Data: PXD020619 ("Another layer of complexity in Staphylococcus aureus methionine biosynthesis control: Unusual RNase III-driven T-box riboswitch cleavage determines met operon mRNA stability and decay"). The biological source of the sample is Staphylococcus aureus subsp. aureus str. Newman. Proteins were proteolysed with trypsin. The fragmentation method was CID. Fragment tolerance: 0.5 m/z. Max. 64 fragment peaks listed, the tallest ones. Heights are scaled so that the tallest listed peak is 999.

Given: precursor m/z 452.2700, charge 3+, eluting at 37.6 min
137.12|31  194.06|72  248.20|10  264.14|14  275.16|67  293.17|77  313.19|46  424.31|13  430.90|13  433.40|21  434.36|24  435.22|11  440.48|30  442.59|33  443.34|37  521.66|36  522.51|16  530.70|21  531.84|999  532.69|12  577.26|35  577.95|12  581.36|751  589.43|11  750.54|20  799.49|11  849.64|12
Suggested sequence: GK[+8.0142]VPR[+10.0083]PIFEQR[+10.0083], probability 0.99
Mods: a heavy SILAC label on K2, a heavy SILAC label on R5 and a heavy SILAC label on R11; Precursor error: +0.5 ppm; Protein: Trigger factor (tig, A6QHK9); Protein positions: 47-57; Order not fixed by the main ion series: P4-R5, P6-E9, Q10-R11
Marked peaks:
137.12|31(unassigned)  194.06|72(b2)  248.20|10(unassigned)  264.14|14(unassigned)  275.16|67(b3-H2O)  293.17|77(b3)  313.19|46(y2)  424.31|13(unassigned)  430.90|13(unassigned)  433.40|21(y10³⁺)  434.36|24(unassigned)  435.22|11(unassigned)  440.48|30(unassigned)  442.59|33(unassigned)  443.34|37(unassigned)  521.66|36(unassigned)  522.51|16(unassigned)  530.70|21(unassigned)  531.84|999(y8²⁺)  532.69|12(unassigned)  577.26|35(unassigned)  577.95|12(unassigned)  581.36|751(y9²⁺)  589.43|11(unassigned)  750.54|20(unassigned)  799.49|11(y6)  849.64|12(unassigned)